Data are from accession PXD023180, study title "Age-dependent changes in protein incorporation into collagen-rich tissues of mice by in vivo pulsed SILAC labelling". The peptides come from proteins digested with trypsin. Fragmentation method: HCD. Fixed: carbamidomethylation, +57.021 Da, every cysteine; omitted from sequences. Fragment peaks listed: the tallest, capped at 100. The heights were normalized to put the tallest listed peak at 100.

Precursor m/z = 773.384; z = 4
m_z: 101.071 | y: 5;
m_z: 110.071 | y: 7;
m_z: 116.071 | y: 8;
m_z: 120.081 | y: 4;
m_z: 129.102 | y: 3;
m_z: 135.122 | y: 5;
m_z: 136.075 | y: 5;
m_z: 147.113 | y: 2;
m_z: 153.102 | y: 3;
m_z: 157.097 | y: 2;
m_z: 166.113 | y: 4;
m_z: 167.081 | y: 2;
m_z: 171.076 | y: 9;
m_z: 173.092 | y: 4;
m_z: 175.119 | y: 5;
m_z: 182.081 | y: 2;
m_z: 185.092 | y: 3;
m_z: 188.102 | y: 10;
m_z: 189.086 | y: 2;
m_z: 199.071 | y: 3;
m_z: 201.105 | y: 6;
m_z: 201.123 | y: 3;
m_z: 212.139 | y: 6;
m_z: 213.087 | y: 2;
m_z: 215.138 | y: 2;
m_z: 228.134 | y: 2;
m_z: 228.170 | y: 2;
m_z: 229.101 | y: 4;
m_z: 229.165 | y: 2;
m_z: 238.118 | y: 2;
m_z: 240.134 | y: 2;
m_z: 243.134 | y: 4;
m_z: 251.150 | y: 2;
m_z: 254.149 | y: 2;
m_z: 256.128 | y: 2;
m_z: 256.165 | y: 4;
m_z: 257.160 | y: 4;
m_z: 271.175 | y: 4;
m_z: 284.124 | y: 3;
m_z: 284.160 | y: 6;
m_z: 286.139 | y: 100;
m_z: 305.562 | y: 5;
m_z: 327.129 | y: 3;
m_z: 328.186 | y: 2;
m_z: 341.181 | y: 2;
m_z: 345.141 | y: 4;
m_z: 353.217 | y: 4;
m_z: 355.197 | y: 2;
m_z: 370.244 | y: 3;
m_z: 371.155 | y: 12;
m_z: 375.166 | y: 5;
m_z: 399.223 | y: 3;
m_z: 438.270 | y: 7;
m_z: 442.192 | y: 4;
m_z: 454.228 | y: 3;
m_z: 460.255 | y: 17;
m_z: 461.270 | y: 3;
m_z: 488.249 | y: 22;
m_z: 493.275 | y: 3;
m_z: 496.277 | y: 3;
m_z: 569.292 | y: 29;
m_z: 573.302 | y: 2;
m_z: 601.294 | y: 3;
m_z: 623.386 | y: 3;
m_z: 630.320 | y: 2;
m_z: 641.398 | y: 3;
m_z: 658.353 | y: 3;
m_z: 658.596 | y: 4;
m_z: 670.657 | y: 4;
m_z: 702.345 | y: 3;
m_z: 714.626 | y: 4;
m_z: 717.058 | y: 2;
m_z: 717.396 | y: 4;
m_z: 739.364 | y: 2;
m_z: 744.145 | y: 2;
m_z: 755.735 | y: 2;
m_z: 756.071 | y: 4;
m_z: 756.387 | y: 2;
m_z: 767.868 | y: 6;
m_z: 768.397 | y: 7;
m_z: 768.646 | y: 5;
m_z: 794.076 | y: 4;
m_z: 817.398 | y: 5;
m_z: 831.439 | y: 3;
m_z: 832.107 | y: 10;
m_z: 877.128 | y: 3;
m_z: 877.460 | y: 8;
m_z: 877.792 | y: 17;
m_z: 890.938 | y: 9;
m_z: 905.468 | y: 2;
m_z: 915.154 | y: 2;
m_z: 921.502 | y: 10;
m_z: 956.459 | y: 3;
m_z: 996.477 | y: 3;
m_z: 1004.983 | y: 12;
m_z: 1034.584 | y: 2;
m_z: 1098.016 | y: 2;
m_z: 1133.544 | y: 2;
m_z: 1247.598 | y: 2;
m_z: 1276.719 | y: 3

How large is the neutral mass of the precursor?
3089.507 Da = 4 × (m/z − 1.00728).

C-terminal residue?
Residue: lysine (K).

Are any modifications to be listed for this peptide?
Yes, as follows: citrullination on R1.

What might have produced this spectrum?
R(cit)VIISAPSADAPMFVMGVNHEKYDNSLK 90%

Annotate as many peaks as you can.
* 110.071 = imm(H)
* 120.081 = b2-H2O++
* 129.102 = y1-H2O
* 136.075 = imm(Y)
* 147.113 = y1
* 229.165 = a2
* 240.134 = b2-NH3
* 257.160 = b2
* 353.217 = b3-NH3
* 370.244 = b3
* 461.270 = y4
* 623.386 = b6-H2O
* 641.398 = b6
* 702.345 = y12++
* 739.364 = y6
* 767.868 = y13++
* 817.398 = y14++
* 890.938 = y15++
* 956.459 = y16++
* 996.477 = y17-NH3++
* 1004.983 = y17++
* 1098.016 = y19++
* 1247.598 = y10

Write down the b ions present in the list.
b2, b3 and b6.

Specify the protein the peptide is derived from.
Glyceraldehyde-3-phosphate dehydrogenase (Gapdh, P16858), residues 116 to 143; the same sequence is also encoded elsewhere (other genes: 3).

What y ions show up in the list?
y1, y4, y6, y10, y12, y13, y14, y15, y16, y17 and y19.

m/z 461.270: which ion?
Identity of m/z 461.270: y4 - the last 4 residues (NSLK), charge 1+.